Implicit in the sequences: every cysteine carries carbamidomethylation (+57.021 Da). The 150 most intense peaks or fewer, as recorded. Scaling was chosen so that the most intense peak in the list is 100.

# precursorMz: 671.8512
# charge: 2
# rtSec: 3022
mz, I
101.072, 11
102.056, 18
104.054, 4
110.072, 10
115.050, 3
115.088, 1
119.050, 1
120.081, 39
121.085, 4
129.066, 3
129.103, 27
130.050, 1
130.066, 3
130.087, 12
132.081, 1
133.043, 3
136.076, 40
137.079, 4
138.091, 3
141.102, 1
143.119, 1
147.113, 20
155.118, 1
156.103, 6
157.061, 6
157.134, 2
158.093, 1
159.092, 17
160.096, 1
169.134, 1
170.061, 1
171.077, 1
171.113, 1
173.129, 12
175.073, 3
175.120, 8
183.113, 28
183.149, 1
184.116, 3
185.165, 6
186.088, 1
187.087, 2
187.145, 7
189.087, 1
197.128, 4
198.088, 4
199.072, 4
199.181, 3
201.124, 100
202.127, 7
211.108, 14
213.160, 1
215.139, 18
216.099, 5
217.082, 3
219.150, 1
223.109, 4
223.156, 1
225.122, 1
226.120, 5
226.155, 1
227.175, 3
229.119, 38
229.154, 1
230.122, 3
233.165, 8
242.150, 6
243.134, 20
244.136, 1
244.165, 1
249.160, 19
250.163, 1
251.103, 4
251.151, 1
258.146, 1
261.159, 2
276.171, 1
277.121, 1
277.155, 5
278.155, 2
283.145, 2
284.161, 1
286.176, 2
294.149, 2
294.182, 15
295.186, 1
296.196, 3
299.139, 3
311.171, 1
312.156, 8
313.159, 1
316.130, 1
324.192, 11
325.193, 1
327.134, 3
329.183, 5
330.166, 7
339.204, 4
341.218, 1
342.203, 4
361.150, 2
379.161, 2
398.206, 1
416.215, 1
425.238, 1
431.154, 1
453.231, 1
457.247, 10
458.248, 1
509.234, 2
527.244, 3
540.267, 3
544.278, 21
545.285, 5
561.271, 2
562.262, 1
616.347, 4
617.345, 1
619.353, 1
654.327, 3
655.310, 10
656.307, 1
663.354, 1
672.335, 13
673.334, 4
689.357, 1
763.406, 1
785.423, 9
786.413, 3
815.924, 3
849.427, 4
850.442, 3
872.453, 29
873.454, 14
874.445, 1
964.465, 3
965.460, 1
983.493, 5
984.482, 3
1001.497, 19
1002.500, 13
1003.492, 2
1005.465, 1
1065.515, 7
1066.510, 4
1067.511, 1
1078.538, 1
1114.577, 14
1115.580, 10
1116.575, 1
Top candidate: EVLESIQSYFK
ID confidence: 99%
Modifications: none
Calculated monoisotopic mass: 1341.6816 Da
Matched intensity: 69%
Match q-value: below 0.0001
From protein: Ectonucleoside triphosphate diphosphohydrolase 3 (Entpd3, Q8BFW6)
Observed mass: 1341.688 Da
Order not shown by the fragments: E1-V2, I6-Q7
Assignments: 101.072 immonium Q, 102.056 a1, 120.081 immonium F, 121.085 immonium F iso1, 129.103 y1-H2O, 130.087 y1-NH3, 136.076 immonium Y, 137.079 immonium Y iso1, 147.113 y1, 185.165 VL-CO internal, 189.087 ES-CO internal, 198.088 QS-H2O internal, 199.072 ES-H2O internal, 201.124 a2, 202.127 a2 iso1, 211.108 b2-H2O, 213.160 VL internal, 215.139 LE-CO internal, 216.099 QS internal, 217.082 ES internal, 223.109 SY-CO internal, 225.122 LE-H2O internal, 229.119 b2, 230.122 b2 iso1, 242.150 IQ internal, 243.134 LE internal, 244.136 LE internal iso1, 251.103 SY internal, 276.171 y2-H2O, 277.155 y2-NH3, 294.182 y2, 295.186 y2 iso1, 311.171 SIQ-H2O internal, 312.156 LES-H2O internal, 313.159 LES-H2O internal iso1, 324.192 b3-H2O, 325.193 b3-H2O iso1, 329.183 SIQ internal, 330.166 LES internal, 342.203 b3, 361.150 QSY-H2O internal, 379.161 QSY internal, 416.215 SIQS internal, 453.231 b4-H2O, 457.247 y3, 458.248 y3 iso1, 540.267 b5-H2O, 544.278 y4, 545.285 y4 iso1, 654.327 y5-H2O, 655.310 y5-NH3, 785.423 y6, 872.453 y7, 873.454 y7 iso1, 983.493 y8-H2O, 1001.497 y8, 1002.500 y8 iso1, 1114.577 y9, 1115.580 y9 iso1, 1116.575 y9 iso2

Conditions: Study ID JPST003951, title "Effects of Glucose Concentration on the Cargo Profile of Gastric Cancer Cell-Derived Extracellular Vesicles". The sample is from Mus musculus. Experimental condition: strain: GAN-KP gastric cancer cells; material: extracellular vesicles from conditioned medium. Protease: trypsin. Mass spectrometer used: Q Exactive.